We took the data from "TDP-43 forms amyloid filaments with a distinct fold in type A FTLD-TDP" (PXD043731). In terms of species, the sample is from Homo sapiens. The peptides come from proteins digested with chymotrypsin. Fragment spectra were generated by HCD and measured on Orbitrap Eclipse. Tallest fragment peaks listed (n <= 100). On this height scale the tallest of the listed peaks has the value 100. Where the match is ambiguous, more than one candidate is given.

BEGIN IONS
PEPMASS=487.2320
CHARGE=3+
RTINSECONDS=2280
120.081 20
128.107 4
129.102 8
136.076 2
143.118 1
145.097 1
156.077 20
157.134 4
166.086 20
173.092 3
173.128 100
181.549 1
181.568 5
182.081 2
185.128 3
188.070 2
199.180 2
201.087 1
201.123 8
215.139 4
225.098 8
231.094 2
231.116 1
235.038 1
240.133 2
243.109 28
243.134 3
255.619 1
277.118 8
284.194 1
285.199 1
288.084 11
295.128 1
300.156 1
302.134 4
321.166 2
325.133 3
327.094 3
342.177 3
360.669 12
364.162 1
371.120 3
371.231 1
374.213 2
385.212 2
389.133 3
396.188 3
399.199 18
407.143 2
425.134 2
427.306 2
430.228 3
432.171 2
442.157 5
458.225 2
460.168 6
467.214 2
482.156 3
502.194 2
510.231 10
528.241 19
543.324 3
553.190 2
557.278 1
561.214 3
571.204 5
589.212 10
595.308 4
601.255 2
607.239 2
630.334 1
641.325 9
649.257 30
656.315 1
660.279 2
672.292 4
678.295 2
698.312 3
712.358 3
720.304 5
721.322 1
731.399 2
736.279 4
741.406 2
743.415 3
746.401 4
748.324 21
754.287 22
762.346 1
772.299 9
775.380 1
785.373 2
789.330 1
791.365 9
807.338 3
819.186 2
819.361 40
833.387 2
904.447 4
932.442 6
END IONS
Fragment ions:
156.08	y1 +H
243.11	y2 +S
342.18	y3 +V
399.20	y4 +G
528.24	y5 +E
641.33	y6 +L
321.17	y6++
712.36	y7 +A
649.26	b5
325.13	b5++
748.32	b6 +V
819.36	b7 +A
932.44	b8 +L
225.10	y2-H2O
510.23	y5-H2O
255.62	y5-H2O++
791.37	a7
904.45	a8
284.19	int VAL
300.16	int LEG
120.08	imm F
Possible sequences:
1. FDRDDVALEGVSH - 0.99
Modifications: none
Elemental formula: C62H94N18O23
Calculated mass: 1458.6739 Da
Precursor error: +0.2 ppm
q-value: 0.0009
From protein: Ferritin light chain (FTL, P02792)
Position in protein: 38-50
Observed mass: 1458.674 Da
Cleavage: one end was not made by the enzyme
Residues the ladder does not order: F1-D5